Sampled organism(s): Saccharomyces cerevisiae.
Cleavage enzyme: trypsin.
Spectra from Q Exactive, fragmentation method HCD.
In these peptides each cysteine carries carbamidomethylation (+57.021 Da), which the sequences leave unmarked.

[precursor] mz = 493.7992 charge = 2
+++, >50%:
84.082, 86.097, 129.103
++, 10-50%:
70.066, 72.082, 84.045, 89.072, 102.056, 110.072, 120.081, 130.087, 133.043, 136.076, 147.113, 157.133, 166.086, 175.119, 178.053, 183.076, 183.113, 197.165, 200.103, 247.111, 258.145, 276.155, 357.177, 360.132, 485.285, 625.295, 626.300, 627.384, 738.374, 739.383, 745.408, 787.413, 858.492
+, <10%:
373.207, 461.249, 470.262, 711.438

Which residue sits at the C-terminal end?
Lysine (K).

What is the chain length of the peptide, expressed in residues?
Residues: 8.

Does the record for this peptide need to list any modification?
Negative.

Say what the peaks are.
y_1 147.113
y_2 276.155
y_6 745.408
y_6²⁺ 373.207
y_7 858.492
b_6 711.438
y_1-H2O 129.103
y_1-NH3 130.087
y_2-H2O 258.145
p-NH3²⁺ 485.285
int(LNE) 357.177
int(LNEL) 470.262
imm. E-H2O 84.045
imm. K-NH3 84.082
imm. L/I 86.097
imm. E 102.056

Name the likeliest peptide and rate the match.
KLNELIEK [98%]

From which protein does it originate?
Heat shock protein homolog SSE1 (SSE1, P32589), residues 546 to 553.

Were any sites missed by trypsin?
1 (after K1).